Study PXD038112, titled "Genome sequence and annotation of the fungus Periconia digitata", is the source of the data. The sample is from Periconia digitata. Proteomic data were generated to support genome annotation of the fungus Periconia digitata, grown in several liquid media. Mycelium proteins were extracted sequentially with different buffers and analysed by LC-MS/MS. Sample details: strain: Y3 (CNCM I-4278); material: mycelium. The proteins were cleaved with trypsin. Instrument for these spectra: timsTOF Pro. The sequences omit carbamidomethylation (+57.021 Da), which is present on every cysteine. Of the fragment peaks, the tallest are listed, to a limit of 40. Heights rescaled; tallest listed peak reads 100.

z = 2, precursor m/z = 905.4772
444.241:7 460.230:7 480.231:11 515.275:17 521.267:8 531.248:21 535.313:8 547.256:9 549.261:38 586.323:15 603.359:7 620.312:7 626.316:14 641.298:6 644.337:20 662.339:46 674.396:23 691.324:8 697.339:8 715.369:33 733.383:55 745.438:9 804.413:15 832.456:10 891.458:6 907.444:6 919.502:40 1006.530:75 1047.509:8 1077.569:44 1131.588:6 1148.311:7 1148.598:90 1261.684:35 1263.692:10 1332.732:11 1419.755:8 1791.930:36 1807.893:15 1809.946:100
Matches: {"FATASAIAASSSAALLMAR": 0.99}
Formula: C78H132N22O25S; Calculated monoisotopic mass: 1808.9455 Da; Error: -3.1 ppm; Intensity explained: 80%; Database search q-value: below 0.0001; From protein: Large ribosomal subunit protein uL4 C-terminal domain-containing protein (PDIGIT_LOCUS6252, A0A9W4XLS6); Species: Periconia digitata; Precursor neutral mass: 1808.940 Da; Stretches of unproven order: F1-A4, L15-R19
Identified fragments: 1809.946 precursor | 1148.598 y12 | 1006.530 y10 | 733.383 b8 | 662.339 b7 | 1077.569 y11 | 919.502 y9 | 549.261 b6 | 1261.684 y13 | 715.369 b8-H2O | 674.396 y6 | 531.248 b6-H2O | 644.337 b7-H2O | 586.323 y5-NH3 | 804.413 b9 | 1332.732 y14 | 832.456 y8 | 745.438 y7 | 1419.755 y15 | 1047.509 b12-H2O | 521.267 a6 | 603.359 y5 | 891.458 b10 | 1131.588 y12-NH3